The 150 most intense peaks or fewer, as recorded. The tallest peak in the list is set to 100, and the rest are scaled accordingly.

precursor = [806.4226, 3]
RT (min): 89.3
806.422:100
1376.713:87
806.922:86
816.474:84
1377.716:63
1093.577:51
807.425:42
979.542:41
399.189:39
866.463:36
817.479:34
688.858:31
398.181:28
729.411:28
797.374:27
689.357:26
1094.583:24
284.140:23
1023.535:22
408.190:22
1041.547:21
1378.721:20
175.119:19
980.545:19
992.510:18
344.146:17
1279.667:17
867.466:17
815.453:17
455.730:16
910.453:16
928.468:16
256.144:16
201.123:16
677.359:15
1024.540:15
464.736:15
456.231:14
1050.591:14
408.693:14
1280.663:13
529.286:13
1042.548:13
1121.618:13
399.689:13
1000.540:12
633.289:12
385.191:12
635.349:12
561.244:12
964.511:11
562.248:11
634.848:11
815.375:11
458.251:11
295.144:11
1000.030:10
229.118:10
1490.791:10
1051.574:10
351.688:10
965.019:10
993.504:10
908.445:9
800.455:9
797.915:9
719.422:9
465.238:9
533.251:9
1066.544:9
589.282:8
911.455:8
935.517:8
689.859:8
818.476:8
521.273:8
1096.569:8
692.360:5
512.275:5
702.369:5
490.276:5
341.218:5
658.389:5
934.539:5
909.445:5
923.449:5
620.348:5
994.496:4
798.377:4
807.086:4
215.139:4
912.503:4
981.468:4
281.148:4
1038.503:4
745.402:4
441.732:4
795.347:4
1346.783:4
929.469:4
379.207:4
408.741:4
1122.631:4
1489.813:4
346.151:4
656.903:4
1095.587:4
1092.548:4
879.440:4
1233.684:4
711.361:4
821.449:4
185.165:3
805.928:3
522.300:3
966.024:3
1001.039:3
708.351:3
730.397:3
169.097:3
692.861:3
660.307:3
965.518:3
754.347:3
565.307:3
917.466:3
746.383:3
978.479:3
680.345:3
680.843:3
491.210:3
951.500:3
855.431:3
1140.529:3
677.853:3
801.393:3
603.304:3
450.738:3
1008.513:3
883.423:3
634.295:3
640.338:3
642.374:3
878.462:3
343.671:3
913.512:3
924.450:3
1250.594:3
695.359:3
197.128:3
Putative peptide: EPHGVTGHIIPWNYPVQIFGR
Match confidence: 99%
Other candidates: none close
Modified residues: none | Precursor mass error: +0.8 ppm | Intensity explained: 60% | Bonds covered: 11 of 20 | Source protein: Aldehyde dehydrogenase (Pden_1254, A1B1G5) | Protein's organism: Paracoccus denitrificans | Observed mass: 2416.246 Da | Order not shown by the fragments: E1-H8, Q17-I18, F19-G20
Interpreted peaks: 175.12: y1, 197.13: internal-PV, 201.12: internal-VT, 256.14: internal-PW-CO, 284.14: internal-PW, 341.22: internal-VQI, 346.15: b3-H2O, 379.21: y3, 398.18: internal-PWN, 399.19: b8-H2O^2, 399.69: b8-H2O^2+i, 408.19: b8^2, 408.69: b8^2+i, 408.74: y7^2, 455.73: b9-H2O^2, 456.23: b9-H2O^2+i, 464.74: b9^2, 465.24: b9^2+i, 490.28: y8^2, 512.28: b10-H2O^2, 521.27: b10^2, 561.24: internal-PWNY, 620.35: y5, 640.34: y10^2, 660.31: b7-H2O, 680.35: y11-NH3^2, 680.84: y11-NH3^2+i, 688.86: y11^2, 689.36: y11^2+i, 689.86: y11^2+2i, 711.36: b13-NH3^2, 719.42: y6, 745.40: y12^2, 797.37: b8-H2O, 798.38: b8-H2O+i, 801.39: b14^2, 806.42: precursor^3, 815.38: b8, 816.47: y7, 817.48: y7+i, 818.48: y7+2i, 910.45: b9-H2O, 911.46: b9-H2O+i, 928.47: b9, 929.47: b9+i, 979.54: y8, 980.55: y8+i, 1023.54: b10-H2O, 1024.54: b10-H2O+i, 1041.55: b10, 1042.55: b10+i, 1093.58: y9, 1094.58: y9+i, 1095.59: y9+2i, 1279.67: y10, 1280.66: y10+i, 1376.71: y11, 1377.72: y11+i, 1378.72: y11+2i, 1489.81: y12

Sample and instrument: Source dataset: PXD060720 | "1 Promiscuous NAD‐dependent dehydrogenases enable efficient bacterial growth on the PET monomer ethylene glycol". Organism: Paracoccus denitrificans SD1. Recorded for this sample: material: cells. Proteins were cut into peptides with trypsin. MS2 spectra: HCD, acquired on Orbitrap Exploris 480.